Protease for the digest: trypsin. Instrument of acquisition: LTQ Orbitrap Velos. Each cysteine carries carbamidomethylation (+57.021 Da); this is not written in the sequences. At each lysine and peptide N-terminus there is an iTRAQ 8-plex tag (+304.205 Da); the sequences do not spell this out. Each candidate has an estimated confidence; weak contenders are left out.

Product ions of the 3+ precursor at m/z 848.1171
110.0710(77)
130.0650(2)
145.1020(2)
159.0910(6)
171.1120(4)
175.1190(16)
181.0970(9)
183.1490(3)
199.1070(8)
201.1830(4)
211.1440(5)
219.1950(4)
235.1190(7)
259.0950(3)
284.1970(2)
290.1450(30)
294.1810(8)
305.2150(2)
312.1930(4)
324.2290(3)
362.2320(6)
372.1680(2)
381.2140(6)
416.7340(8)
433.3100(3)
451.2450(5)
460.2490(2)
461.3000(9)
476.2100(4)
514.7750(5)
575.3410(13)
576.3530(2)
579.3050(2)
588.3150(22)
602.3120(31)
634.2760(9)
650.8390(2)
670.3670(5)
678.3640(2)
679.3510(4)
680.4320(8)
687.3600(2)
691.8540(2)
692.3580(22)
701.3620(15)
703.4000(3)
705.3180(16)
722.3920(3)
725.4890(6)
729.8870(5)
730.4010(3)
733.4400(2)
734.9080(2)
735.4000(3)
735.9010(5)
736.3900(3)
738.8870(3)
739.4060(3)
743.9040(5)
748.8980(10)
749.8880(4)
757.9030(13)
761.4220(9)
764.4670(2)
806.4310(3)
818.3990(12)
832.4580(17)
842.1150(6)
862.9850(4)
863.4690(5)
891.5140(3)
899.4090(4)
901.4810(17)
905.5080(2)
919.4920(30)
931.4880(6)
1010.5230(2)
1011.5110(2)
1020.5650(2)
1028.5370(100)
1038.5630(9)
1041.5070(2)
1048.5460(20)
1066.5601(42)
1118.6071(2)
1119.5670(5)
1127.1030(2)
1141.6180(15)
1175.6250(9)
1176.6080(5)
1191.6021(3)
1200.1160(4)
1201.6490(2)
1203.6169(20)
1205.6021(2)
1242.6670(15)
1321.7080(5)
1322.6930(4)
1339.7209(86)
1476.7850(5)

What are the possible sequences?
#1 GVNWASFHPTLPLLASAADDR | 0.99

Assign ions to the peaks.
110.0710 = H immonium | 159.0910 = W immonium | 171.1120 = int(PT-CO) | 175.1190 = y1 | 181.0970 = int(PT-H2O) | 183.1490 = int(LP-CO) | 199.1070 = int(PT) | 211.1440 = int(LP) | 235.1190 = int(HP) | 290.1450 = y2 | 294.1810 = int(PTL-H2O) | 312.1930 = int(PTL) | 324.2290 = int(LPL) | 362.2320 = b1 | 372.1680 = int(NWA) | 433.3100 = a2 | 461.3000 = b2 | 476.2100 = y4 | 514.7750 = y10^2+ | 575.3410 = b3 | 602.3120 = b8^2+ | 634.2760 = y6 | 650.8390 = b9^2+ | 670.3670 = y13^2+ | 692.3580 = b10-H2O^2+ | 701.3620 = b10^2+ | 705.3180 = y7 | 729.8870 = y14-H2O^2+ | 738.8870 = y14^2+ | 748.8980 = b11-H2O^2+ | 757.9030 = b11^2+ | 761.4220 = b4 | 806.4310 = b12^2+ | 818.3990 = y8 | 832.4580 = b5 | 842.1150 = precursor-H2O^3+ | 862.9850 = b13^2+ | 901.4810 = b6-H2O | 919.4920 = b6 | 931.4880 = y9 | 1010.5230 = y10-H2O | 1011.5110 = y10-NH3 | 1028.5370 = y10 | 1038.5630 = a7 | 1041.5070 = y19^2+ | 1048.5460 = b7-H2O | 1066.5601 = b7 | 1127.1030 = b19^2+ | 1141.6180 = y11 | 1175.6250 = b20-H2O^2+ | 1203.6169 = b8 | 1242.6670 = y12 | 1321.7080 = y13-H2O | 1322.6930 = y13-NH3 | 1339.7209 = y13 | 1476.7850 = y14

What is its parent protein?
Coatomer subunit alpha (PHATRDRAFT_21929, B7G4Z7), residues 216 to 236.

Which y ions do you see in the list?
y1, y2, y4, y6, y7, y8, y9, y10, y11, y12, y13, y14 and y19.

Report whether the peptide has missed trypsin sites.
Zero missed sites.

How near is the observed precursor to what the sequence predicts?
The calculated value is m/z 848.1167, and the resulting error is +0.5 ppm.